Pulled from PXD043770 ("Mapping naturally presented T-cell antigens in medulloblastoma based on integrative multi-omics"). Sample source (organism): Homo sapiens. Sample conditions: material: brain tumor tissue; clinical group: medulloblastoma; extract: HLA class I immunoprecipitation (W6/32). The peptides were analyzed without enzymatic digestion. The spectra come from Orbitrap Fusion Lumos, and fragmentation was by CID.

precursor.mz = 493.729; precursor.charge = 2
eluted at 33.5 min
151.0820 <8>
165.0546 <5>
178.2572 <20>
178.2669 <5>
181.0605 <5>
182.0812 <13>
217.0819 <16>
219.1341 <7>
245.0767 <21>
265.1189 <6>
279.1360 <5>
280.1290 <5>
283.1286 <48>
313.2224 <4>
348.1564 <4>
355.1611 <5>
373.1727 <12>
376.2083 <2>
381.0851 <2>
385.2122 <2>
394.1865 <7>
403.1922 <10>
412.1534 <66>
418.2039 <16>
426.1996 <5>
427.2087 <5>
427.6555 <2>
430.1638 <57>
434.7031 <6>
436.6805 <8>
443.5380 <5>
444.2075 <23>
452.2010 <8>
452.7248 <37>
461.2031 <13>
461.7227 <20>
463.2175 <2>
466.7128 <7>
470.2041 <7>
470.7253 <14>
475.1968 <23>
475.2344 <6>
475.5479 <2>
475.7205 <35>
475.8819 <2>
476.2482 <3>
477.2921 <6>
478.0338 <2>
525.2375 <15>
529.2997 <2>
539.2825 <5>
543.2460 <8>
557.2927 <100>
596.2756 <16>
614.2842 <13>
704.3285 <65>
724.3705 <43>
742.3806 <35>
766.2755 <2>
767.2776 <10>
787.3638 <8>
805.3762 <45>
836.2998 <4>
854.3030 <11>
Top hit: DEKAIM(+15.99)TY - 0.99
Chemical formula: C42H67N9O16S
Calculated monoisotopic mass: 985.4426 Da
Cleavages seen: 6 of 7
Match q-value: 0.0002
Measured neutral mass: 985.443 Da
Order taken from the database: D1-E2
Fragment ions: [(182.0812, "y1"), (283.1286, "y2"), (430.1638, "y3"), (543.2460, "y4"), (614.2842, "y5"), (742.3806, "y6"), (245.0767, "b2"), (373.1727, "b3"), (444.2075, "b4"), (557.2927, "b5"), (704.3285, "b6"), (805.3762, "b7"), (403.1922, "b7 2+"), (265.1189, "y2-H2O"), (412.1534, "y3-H2O"), (525.2375, "y4-H2O"), (596.2756, "y5-H2O"), (724.3705, "y6-H2O"), (427.2087, "y7-H2O 2+"), (355.1611, "b3-H2O"), (426.1996, "b4-H2O"), (539.2825, "b5-H2O"), (787.3638, "b7-H2O"), (394.1865, "b7-H2O 2+"), (217.0819, "a2"), (529.2997, "a5"), (313.2224, "int(KAI)")]